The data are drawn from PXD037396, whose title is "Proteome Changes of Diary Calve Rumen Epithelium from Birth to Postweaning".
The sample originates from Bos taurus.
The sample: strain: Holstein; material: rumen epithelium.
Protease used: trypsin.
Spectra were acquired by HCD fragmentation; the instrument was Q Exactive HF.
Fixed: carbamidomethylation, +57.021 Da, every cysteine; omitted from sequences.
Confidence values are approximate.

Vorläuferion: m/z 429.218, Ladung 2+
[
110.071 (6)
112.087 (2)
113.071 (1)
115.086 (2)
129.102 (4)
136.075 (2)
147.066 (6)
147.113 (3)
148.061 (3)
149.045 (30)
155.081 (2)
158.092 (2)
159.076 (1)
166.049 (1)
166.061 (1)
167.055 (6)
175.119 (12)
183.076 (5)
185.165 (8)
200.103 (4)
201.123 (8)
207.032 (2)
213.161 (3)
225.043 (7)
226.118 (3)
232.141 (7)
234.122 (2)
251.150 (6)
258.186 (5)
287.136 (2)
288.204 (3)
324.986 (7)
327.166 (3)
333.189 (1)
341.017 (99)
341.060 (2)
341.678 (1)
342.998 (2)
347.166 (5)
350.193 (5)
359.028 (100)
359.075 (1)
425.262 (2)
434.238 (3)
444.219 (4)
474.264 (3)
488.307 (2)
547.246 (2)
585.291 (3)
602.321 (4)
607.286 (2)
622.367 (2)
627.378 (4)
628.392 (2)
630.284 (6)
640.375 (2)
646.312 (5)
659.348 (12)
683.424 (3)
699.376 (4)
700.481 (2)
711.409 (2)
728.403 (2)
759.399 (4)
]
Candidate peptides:
* HIYPGDR | 0.90
Elemental formula: C38H56N12O11; Share of listed intensity explained: 9%; Cleavages seen: 4 of 6; Protein: Histone deacetylase 11 (HDAC11, A0ABI0P5M9); Location: 404-410
Annotated peaks:
y1 175.119
y3 347.166
y4 444.219
y5 607.286
b2 251.150
y1-NH3 158.092
immonium H 110.071
immonium R-NH3 112.087
immonium Y 136.075